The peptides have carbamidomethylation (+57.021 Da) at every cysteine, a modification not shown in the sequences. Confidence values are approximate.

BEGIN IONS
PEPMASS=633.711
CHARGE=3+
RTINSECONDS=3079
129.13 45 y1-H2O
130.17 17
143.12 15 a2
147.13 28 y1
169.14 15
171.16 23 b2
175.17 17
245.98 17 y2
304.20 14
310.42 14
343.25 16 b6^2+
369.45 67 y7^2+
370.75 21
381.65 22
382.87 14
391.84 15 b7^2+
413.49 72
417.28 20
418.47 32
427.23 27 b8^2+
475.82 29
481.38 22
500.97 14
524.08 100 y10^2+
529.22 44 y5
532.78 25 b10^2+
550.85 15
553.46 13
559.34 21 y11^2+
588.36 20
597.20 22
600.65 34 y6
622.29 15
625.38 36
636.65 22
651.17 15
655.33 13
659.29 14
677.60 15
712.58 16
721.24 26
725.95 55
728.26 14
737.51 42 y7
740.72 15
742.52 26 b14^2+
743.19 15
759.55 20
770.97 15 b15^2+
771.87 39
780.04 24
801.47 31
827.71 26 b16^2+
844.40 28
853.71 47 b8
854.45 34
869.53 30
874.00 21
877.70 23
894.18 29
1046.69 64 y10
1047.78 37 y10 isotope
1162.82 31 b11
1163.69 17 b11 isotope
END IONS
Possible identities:
#1 IGTERQPAPLVHALGIVK: 99%
PTMs: none; Elemental formula: C86H147N25O23; Share of listed intensity explained: 45%; Protein match: Fumarate hydratase class II (fumC, A0AAX3W8Y6); Protein's organism: Methylorubrum extorquens; Measured neutral mass: 1898.111 Da

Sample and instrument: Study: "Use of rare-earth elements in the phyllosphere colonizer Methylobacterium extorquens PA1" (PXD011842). The sample under study is from Methylorubrum extorquens PA1. Protease: trypsin. Which instrument and fragmentation? Orbitrap Fusion and HCD. Expect fragment mass errors of up to 0.5 m/z.